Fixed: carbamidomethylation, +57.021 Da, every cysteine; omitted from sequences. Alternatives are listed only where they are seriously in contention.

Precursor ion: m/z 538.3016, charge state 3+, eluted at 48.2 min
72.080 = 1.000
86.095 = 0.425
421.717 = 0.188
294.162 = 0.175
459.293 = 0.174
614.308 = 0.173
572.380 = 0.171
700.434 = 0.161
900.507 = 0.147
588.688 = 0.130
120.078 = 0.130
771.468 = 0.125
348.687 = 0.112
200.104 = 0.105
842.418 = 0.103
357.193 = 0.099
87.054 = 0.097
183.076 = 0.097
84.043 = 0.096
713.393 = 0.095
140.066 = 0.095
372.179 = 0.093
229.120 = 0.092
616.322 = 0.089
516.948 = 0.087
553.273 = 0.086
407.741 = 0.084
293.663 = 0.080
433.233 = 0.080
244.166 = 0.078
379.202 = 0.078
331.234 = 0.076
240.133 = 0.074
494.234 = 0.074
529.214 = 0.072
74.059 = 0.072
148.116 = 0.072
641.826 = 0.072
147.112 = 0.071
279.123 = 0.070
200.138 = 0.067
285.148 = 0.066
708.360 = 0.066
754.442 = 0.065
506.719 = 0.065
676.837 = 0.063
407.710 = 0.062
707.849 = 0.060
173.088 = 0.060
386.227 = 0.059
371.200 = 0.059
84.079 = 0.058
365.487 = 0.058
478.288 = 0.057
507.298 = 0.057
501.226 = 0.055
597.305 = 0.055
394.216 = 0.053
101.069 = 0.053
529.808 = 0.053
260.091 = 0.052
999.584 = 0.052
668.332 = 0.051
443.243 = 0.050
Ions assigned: y1 147.11 | y3 331.23 | y4 459.29 | y5 572.38 | y6 700.43 | y7 771.47 | y8 900.51 | y9 999.58 | b4 501.23 | b5 614.31 | b6 713.39 | b6++ 357.19 | b7 842.42 | b7++ 421.72 | b11++ 641.83 | y2-H2O 200.14 | y7-NH3 754.44 | b6-NH3++ 348.69 | int. AQ 200.10 | int. VE 229.12 | imm V 72.08 | imm E-H2O 84.04 | imm L/I 86.10 | imm Q 101.07
Best match: DKQEIVEAQLQLAK, 0.99
PTMs: none; Error: -0.1 ppm; Bond coverage: 9 of 13; Protein match: DUF1421 domain-containing protein (L484_020546, W9S8S3); Measured neutral mass: 1611.883 Da; Order taken from the database: D1-E4, L12-A13

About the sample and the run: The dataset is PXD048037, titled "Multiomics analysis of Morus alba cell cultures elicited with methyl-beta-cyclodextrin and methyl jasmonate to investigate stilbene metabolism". Taxon: Morus alba. Lyophilized cells washed, phenol protein extraction, methanol/ammonium acetate precipitation, trypsin digestion, C18 cleanup; Agilent 1290 UHPLC with AdvanceBio Peptide mapping column, 3-40% ACN gradient, 6550 iFunnel Q-TOF, Auto MS/MS top 20, label-free. Conditions of this sample: material: suspension culture cells; extract: total protein, phenol extraction, tryptic digest. Proteolytic enzyme: trypsin. Instrument used: 6550 iFunnel Q-TOF LC/MS. Fragmentation used: CID.